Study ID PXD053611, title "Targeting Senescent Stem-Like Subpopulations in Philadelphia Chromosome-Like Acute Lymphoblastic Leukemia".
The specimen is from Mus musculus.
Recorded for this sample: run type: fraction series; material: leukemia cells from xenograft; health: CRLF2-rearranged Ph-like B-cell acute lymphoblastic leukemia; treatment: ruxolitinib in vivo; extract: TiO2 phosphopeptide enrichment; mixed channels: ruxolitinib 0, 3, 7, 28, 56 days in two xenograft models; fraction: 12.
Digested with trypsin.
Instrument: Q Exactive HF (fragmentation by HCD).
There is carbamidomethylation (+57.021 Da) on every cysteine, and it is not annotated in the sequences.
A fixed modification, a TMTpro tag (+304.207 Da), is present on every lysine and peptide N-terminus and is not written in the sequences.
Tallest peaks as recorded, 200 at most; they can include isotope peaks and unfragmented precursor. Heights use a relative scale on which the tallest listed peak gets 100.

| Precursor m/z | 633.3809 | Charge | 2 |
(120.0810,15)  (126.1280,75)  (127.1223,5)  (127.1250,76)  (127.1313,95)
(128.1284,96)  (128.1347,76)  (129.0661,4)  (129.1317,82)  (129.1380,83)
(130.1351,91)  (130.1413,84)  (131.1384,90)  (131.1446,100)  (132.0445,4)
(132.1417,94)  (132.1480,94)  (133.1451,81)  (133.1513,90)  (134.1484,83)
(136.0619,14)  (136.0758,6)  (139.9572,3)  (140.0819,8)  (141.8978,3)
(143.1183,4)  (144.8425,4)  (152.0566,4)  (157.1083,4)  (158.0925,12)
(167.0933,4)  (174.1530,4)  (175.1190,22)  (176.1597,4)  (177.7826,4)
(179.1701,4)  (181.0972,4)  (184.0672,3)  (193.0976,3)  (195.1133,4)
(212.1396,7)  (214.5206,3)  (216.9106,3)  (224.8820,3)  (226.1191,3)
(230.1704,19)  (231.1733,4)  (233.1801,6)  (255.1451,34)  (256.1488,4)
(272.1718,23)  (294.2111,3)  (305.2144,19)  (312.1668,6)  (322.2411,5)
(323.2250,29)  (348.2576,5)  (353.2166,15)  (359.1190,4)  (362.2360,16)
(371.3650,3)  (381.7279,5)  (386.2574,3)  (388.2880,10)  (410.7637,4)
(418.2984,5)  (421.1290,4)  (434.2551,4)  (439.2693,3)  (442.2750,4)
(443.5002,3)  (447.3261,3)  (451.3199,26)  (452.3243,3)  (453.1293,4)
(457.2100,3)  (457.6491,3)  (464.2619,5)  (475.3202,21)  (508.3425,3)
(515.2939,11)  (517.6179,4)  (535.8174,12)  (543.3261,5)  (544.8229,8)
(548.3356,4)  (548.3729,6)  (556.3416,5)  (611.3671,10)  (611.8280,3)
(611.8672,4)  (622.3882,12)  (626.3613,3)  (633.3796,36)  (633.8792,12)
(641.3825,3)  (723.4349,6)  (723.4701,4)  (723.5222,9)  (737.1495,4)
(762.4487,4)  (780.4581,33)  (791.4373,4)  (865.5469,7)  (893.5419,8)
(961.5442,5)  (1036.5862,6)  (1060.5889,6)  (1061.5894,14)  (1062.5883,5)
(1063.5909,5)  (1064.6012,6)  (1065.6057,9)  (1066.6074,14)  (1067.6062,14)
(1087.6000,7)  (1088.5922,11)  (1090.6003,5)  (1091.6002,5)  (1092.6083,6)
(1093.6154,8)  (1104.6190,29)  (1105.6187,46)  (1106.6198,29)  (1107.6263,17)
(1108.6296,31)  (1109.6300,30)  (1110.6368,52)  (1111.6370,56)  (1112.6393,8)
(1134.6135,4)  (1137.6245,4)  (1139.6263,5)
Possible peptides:
  GLFTGLTPR (confidence 99%)
PTMs: only the fixed ones
Matched intensity: 67%
Backbone bonds with an ion: 8 of 8
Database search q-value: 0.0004
Protein match: Mitochondrial carrier homolog 2 (Mtch2, Q791V5)
Residues whose order the peaks leave open: none
Peak annotations: 120.0810 immonium F, 126.1280 reporter, 127.1223 reporter, 127.1250 reporter, 127.1313 reporter, 128.1284 reporter, 128.1347 reporter, 129.1317 reporter, 129.1380 reporter, 130.1351 reporter, 130.1413 reporter, 131.1384 reporter, 131.1446 reporter, 132.1417 reporter, 132.1480 reporter, 133.1451 reporter, 133.1513 reporter, 134.1484 reporter, 157.1083 y_1-H2O, 158.0925 y_1-NH3, 175.1190 y_1, 255.1451 y_2-NH3, 256.1488 y_2-NH3 13C, 272.1718 y_2, 305.2144 intact tag, 362.2360 b_1, 447.3261 a_2, 475.3202 b_2, 543.3261 y_5, 622.3882 b_3, 626.3613 y_6-H2O, 633.3796 parent 2+, 633.8792 parent 2+ 13C, 723.4349 b_4, 762.4487 b_5-H2O, 780.4581 b_5, 791.4373 y_7, 865.5469 a_6, 893.5419 b_6